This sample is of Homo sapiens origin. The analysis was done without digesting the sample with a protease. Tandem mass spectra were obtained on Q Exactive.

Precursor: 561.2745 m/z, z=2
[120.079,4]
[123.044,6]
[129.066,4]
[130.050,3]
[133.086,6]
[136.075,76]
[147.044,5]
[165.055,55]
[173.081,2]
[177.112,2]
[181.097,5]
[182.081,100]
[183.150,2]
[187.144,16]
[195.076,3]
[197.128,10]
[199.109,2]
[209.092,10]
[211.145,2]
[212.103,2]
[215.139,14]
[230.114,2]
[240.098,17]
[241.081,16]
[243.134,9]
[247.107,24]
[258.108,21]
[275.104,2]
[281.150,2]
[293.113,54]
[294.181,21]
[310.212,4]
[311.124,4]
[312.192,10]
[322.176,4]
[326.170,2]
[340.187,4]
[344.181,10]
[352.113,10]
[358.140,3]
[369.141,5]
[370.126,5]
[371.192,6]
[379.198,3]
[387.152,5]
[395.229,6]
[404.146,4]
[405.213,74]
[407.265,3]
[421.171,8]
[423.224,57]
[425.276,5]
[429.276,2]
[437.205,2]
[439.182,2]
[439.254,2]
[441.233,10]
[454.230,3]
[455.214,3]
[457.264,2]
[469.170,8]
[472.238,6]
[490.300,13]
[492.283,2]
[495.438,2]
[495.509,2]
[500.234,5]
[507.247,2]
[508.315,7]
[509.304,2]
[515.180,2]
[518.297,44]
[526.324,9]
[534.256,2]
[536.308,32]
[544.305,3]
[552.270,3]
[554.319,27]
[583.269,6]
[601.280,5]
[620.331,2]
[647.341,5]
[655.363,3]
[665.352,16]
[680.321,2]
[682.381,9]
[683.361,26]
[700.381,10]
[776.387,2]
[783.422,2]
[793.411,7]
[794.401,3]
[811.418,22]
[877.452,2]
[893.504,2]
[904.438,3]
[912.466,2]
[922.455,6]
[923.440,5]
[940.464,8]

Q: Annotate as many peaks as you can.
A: {"immonium Y": 136.075, "y1": 182.081, "internal PL-CO": 183.150, "internal LT-CO": 187.144, "internal LT-H2O": 197.128, "a2": 199.109, "b2-H2O": 209.092, "internal PL": 211.145, "internal LT": 215.139, "internal EQ-CO": 230.114, "internal EQ-H2O": 240.098, "internal LE": 243.134, "internal EQ": 258.108, "y2-H2O": 293.113, "y2": 311.124, "a3": 312.192, "b3-H2O": 322.176, "internal TLE-H2O": 326.170, "b3": 340.187, "internal TLE": 344.181, "internal EQE-H2O": 369.141, "internal LEQ": 371.192, "internal EQE": 387.152, "y3-H2O": 421.171, "b4-H2O": 423.224, "internal PLTL": 425.276, "y3": 439.182, "b4": 441.233, "internal LTLE": 457.264, "internal TLEQ": 472.238, "internal LEQE": 500.234, "a5": 526.324, "b5-H2O": 536.308, "parent-H2O^2": 552.270, "b5": 554.319, "a6": 655.363, "b6-H2O": 665.352, "internal PLTLEQ": 682.381, "b6": 683.361, "a7": 783.422, "b7-H2O": 793.411, "b7": 811.418, "a8": 912.466, "b8-H2O": 922.455, "b8-NH3": 923.440, "b8": 940.464}

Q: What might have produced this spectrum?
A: EPLTLEQEY
ID confidence: confident, 99%

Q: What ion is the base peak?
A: Peak at m/z 182.081, assigned y1: the last residue (Y), charge 1+.

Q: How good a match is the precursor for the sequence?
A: Calculated m/z: 561.2717; error: +5.0 ppm.

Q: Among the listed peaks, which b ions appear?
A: b3, b4, b5, b6, b7 and b8.

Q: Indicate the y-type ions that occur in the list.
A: y1, y2 and y3.